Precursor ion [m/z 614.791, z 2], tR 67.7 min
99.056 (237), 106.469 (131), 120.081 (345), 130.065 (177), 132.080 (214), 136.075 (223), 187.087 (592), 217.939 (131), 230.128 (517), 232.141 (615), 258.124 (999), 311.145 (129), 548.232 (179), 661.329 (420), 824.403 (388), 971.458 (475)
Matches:
#1 AWFYINSDGR: 0.99
Mods: none | Monoisotopic mass: 1227.5673 Da | Source protein: 1,4-beta-N-acetylmuramidase, putative (lytC, A0A0H2ZNC0)
Matched peaks:
  120.081 immonium F
  136.075 immonium Y
  230.128 a2
  232.141 y2
  258.124 b2
  661.329 y6
  971.458 y8

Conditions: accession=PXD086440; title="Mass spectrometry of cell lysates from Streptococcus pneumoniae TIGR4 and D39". Organisms in this study: Streptococcus pneumoniae TIGR4 and Streptococcus pneumoniae D39. The digestion used trypsin. The instrument was Q Exactive HF.